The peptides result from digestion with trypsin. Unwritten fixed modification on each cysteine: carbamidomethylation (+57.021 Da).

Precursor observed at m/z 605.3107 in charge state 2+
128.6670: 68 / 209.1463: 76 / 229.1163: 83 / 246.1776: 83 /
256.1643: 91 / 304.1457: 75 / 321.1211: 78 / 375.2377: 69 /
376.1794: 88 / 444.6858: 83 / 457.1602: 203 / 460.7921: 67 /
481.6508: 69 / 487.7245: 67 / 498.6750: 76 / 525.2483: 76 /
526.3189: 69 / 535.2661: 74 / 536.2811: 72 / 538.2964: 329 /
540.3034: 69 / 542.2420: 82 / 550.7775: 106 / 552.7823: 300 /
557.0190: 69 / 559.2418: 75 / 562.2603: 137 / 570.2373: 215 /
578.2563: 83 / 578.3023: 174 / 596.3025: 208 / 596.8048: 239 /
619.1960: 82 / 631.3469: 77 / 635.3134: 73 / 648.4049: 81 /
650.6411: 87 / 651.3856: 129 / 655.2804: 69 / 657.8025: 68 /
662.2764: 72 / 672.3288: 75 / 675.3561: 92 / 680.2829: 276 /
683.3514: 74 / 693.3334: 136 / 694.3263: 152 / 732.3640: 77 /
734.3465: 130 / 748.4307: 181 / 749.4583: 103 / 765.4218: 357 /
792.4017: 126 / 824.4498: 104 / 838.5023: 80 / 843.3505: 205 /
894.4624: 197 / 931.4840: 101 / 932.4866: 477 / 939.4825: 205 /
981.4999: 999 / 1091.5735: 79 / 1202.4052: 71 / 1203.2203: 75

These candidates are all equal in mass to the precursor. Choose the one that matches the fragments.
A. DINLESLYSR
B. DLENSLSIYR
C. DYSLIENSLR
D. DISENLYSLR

Chosen: D (DISENLYSLR). Compare the matched b and y ions: 4 for A, 6 for B, 1 for C and 9 for D.

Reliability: very strong, 99%
Peak labels: b2+ at 229.12; y3+ at 375.24; y4+ at 538.30; b5+ at 559.24; precursor-H2O++ at 596.30; precursor-NH3++ at 596.80; y5+ at 651.39; b6-NH3+ at 655.28; b6+ at 672.33; y6+ at 765.42; y7+ at 894.46; y8+ at 981.50